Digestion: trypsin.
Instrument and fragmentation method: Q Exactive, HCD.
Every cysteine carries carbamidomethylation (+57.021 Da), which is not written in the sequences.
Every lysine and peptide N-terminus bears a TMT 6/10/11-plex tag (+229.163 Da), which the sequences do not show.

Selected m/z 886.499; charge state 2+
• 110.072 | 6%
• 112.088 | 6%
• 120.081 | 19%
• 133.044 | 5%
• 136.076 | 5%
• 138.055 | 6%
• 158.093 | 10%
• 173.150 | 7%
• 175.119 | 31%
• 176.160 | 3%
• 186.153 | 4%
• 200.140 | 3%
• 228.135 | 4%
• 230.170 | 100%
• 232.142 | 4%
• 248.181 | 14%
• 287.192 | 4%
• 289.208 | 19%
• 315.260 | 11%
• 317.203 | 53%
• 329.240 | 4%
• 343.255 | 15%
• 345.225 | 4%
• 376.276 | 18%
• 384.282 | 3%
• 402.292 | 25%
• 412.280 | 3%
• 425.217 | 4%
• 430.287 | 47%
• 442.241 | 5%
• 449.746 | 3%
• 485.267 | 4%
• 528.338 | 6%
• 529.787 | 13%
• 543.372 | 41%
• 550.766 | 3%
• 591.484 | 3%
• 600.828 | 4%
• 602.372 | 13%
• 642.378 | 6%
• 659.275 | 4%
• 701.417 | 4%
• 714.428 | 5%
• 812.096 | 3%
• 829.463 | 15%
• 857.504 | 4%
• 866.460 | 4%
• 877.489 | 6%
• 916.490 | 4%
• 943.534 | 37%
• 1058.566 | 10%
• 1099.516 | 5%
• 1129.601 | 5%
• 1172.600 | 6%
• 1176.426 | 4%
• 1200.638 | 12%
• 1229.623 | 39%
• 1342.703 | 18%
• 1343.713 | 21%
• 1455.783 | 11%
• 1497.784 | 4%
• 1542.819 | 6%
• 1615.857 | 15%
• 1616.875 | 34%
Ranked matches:
- SIIGGGDSAAAAINLGR | 99%
Modifications: only the fixed ones
Molecular formula: C72[13C]4H131N22[15N]O25
Intensity explained: 68%
Cleavages seen: 13 of 16
Order not fixed by the main ion series: I13-N14
Labelled peaks: 175.119 -> y1; 232.142 -> y2; 345.225 -> y3; 943.534 -> y10; 529.787 -> y11^2+; 1172.600 -> y13; 1229.623 -> y14; 1342.703 -> y15; 1455.783 -> y16; 317.203 -> b1; 430.287 -> b2; 543.372 -> b3; 714.428 -> b6; 829.463 -> b7; 916.490 -> b8; 1058.566 -> b10; 1129.601 -> b11; 1200.638 -> b12; 158.093 -> y1-17; 442.241 -> y4-17; 412.280 -> b2-18; 289.208 -> a1; 402.292 -> a2; 877.489 -> precursor-18^2+; 200.140 -> int. IN-28; 228.135 -> int. IN; 112.088 -> Imm-R-17; 230.170 -> intact tag; 1343.713 -> y15 isotope